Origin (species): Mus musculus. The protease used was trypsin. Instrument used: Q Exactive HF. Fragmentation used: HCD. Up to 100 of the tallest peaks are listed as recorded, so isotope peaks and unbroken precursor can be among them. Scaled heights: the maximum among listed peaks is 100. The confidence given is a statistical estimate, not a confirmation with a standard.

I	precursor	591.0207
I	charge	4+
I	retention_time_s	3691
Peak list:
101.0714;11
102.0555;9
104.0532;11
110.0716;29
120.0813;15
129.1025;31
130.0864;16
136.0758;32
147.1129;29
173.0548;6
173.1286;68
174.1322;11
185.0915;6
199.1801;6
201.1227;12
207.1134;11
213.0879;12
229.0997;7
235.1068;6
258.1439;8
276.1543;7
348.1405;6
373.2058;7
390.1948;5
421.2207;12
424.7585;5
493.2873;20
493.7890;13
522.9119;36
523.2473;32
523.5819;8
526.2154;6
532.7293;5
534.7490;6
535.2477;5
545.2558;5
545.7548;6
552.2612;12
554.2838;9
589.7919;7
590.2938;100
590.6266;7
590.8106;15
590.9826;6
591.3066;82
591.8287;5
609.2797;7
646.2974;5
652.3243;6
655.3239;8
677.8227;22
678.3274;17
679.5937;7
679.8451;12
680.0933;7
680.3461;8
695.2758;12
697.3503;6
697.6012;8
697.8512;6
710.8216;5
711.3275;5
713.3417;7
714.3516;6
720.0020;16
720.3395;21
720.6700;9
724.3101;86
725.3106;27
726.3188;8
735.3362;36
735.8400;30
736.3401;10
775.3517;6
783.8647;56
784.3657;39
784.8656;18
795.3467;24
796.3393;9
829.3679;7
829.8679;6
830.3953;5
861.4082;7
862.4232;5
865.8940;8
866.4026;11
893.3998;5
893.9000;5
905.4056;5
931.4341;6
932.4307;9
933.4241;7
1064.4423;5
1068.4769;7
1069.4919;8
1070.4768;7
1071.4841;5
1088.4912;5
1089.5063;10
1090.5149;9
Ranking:
1. RYTMGDAPDFDRSQW[Dioxidation]LNEK (confidence 80%)
Neutral mass: 2360.054 Da
Peaks accounted for:
724.3101  b6
783.8647  y12 2+
784.3657  y12 2+ isotope
522.9119  y12 3+
735.3362  y11 2+
523.2473  y12 3+ isotope
136.0758  imm(Y)
129.1025  y1-H2O
735.8400  y11 2+ isotope
147.1129  y1
725.3106  b6 isotope
795.3467  b7
677.8227  y10 2+
784.8656  y12 2+ 2nd isotope
678.3274  y10 2+ isotope
130.0864  y1-NH3
120.0813  imm(F)
213.0879  int. PD
421.2207  b3
552.2612  b4
104.0532  imm(M)
101.0714  imm(Q)
736.3401  y11 2+ 2nd isotope
102.0555  imm(E)
726.3188  b6 2nd isotope
523.5819  y12 3+ 2nd isotope
258.1439  y2-H2O
609.2797  b5
276.1543  y2
173.0548  int. GD
775.3517  y12-NH3 2+
185.0915  int. PD-CO
390.1948  y3
905.4056  y15 2+